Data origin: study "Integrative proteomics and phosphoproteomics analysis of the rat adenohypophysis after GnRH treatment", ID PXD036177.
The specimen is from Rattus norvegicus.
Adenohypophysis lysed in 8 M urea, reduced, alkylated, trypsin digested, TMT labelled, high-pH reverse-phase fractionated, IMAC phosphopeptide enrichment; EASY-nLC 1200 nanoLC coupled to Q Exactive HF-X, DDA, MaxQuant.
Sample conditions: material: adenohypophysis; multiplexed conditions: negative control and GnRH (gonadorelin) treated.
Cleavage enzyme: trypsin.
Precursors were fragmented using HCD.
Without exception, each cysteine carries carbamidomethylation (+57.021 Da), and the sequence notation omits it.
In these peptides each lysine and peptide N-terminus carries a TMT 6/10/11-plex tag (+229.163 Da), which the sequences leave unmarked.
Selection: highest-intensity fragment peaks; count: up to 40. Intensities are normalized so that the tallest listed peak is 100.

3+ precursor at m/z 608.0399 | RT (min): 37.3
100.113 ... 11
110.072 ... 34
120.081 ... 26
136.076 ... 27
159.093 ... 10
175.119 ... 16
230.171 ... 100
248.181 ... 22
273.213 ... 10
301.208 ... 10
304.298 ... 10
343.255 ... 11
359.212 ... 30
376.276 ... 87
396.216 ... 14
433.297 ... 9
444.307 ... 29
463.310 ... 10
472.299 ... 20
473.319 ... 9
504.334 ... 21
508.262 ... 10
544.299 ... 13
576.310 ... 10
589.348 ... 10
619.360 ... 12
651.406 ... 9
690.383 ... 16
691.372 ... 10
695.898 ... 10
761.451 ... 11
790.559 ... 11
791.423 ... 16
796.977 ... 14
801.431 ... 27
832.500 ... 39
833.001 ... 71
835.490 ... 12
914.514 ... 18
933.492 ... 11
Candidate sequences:
#1 ANEFLEVGKK (0.99)
Elemental formula: C75[13C]12H143N16[15N]3O22
Share of listed intensity explained: 34%
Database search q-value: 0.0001
Source protein: Eukaryotic translation initiation factor 3 subunit A (Eif3a, Q1JU68)
Ions assigned:
  376.28 y1 +K
  790.56 y3 +GK
  761.45 y9^2
  301.21 b1 +A
  544.30 b3 +NE
  691.37 b4 +F
  933.49 b6 +LE
  273.21 a1
  120.08 imm F
  230.17 intact tag